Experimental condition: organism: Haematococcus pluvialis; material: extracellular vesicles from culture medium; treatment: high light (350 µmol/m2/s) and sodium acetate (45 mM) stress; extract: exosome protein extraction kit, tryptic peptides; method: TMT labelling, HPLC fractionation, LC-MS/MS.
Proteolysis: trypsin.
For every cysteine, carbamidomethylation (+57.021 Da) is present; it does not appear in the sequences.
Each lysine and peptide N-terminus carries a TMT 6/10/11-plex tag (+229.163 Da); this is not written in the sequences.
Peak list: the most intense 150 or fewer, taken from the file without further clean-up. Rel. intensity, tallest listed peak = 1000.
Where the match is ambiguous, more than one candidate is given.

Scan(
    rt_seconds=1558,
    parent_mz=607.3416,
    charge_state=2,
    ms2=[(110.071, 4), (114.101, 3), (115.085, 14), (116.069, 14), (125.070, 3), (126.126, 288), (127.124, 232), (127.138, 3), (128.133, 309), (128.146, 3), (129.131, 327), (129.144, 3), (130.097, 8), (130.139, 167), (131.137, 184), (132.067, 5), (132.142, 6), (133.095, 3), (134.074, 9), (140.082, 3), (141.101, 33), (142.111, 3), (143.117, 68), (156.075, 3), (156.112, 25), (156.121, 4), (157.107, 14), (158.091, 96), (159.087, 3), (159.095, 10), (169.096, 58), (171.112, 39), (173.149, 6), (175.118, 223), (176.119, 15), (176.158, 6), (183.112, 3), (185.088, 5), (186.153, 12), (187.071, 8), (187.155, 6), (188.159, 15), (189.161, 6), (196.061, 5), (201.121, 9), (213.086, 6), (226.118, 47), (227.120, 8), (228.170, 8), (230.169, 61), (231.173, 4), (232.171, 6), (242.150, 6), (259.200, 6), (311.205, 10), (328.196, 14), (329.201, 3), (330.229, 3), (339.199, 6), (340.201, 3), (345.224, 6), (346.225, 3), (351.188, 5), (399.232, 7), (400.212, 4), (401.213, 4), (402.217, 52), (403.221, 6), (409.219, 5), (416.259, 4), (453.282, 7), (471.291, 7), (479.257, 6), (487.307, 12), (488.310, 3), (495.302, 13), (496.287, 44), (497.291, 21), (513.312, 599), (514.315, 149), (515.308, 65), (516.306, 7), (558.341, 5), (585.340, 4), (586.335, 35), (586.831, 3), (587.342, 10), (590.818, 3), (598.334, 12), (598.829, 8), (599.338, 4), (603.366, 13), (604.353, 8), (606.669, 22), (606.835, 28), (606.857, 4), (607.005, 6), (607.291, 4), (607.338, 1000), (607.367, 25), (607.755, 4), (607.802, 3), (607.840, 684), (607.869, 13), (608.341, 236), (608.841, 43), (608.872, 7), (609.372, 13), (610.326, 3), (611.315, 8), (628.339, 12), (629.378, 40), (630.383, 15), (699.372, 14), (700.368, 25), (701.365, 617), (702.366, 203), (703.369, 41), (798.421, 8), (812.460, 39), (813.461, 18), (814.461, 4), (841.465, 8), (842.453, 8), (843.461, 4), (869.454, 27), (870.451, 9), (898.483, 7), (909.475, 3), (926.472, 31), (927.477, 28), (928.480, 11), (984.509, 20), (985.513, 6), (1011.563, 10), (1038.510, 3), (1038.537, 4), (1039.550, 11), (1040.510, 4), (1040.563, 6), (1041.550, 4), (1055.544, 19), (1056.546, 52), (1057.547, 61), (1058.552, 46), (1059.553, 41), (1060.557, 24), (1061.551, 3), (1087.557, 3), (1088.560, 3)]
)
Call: GDIADPAGLR, probability 99%
Mods: only the fixed ones
Monoisotopic mass: 1212.6665 Da
Intensity explained: 75%
Bonds covered: 8 of 9
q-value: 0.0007
Source protein: Nucleotide-diphospho-sugar transferase domain-containing protein (HaLaN_09879, A0A699Z4S3)
Protein positions: 40-49
Observed mass: 1212.669 Da
Residues the ladder does not order: G1-D2
Peak assignments: p^2+ at 607.338 | b5 at 701.365 | y5 at 513.312 | reporter ion at 129.131 | reporter ion at 128.133 | reporter ion at 126.126 | reporter ion at 127.124 | y1 at 175.118 | b5 13C at 702.366 | reporter ion at 131.137 | reporter ion at 130.139 | y5 13C at 514.315 | y1-NH3 at 158.091 | int(GL-CO) at 143.117 | b3 at 515.308 | tag ion at 230.169 | int(PA) at 169.096 | b2 at 402.217 | int(PAG) at 226.118 | y5-NH3 at 496.287 | b5 13C2 at 703.369 | y8 at 812.460 | int(GL) at 171.112 | b4 at 586.335 | int(PA-CO) at 141.101 | b8 at 926.472 | b8 13C at 927.477 | b7 at 869.454 | y5-NH3 13C at 497.291 | y8 13C at 813.461 | y1 13C at 176.119 | y7 at 699.372 | y3-NH3 at 328.196 | y1-H2O at 157.107 | p-H2O^2+ at 598.334 | a3 at 487.307 | y6 at 628.339 | b9 at 1039.550 | b8 13C2 at 928.480 | b4 13C at 587.342 | a9 at 1011.563 | y1-NH3 13C at 159.095 | b7 13C at 870.451 | int(PAG) 13C at 227.120 | y6-NH3 at 611.315 | b6 at 798.421 | int(AD) at 187.071 | y4-NH3 at 399.232 | a8 at 898.483 | a1 at 259.200 | int(PAGL) at 339.199 | b2 13C at 403.221 | int(AGL) at 242.150 | y3 at 345.224 | int(DP) at 213.086 | a4 at 558.341 | y4 at 416.259 | tag ion 13C at 231.173 | y8 13C2 at 814.461 | reporter ion at 129.144 | y6-H2O at 610.326 | a3 13C at 488.310 | y9-H2O at 909.475 | int(PAGL) 13C at 340.201 | y3-NH3 13C at 329.201 | reporter ion at 127.138 | y3 13C at 346.225